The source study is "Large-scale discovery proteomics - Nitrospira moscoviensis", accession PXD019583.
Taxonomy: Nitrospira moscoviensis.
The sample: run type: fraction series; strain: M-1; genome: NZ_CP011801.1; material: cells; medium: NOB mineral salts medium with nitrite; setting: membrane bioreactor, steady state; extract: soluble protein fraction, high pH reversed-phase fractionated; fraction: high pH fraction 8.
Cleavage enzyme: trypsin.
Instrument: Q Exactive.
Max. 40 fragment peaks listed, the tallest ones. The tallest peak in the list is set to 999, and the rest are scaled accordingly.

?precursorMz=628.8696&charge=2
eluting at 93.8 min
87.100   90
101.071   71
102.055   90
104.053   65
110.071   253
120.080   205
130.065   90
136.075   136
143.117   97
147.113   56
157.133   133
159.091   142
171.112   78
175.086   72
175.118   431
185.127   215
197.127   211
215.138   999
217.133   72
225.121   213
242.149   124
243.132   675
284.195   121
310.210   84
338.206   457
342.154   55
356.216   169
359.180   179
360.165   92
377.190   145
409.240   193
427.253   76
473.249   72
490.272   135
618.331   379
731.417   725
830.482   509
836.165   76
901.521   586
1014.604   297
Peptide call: ELLAVLQLW[+15.9949]R
Assignment confidence: fairly confident, 90%
Modifications: oxidation on W9
Monoisotopic mass: 1255.7289 Da
Precursor mass error: -3.3 ppm
Backbone bonds with an ion: 8 of 9
Interpreted peaks: 101.071: immonium Q | 102.055: a1 | 143.117: internal AV-CO | 157.133: internal LA-CO | 159.091: immonium W | 171.112: internal AV | 175.118: y1 | 185.127: internal LA | 215.138: a2 | 225.121: b2-H2O | 242.149: internal LQ | 243.132: b2 | 284.195: internal LAV | 338.206: b3-H2O | 356.216: b3 | 359.180: y2-H2O | 360.165: y2-NH3 | 377.190: y2 | 409.240: b4-H2O | 427.253: b4 | 473.249: y3-NH3 | 490.272: y3 | 618.331: y4 | 731.417: y5 | 830.482: y6 | 901.521: y7 | 1014.604: y8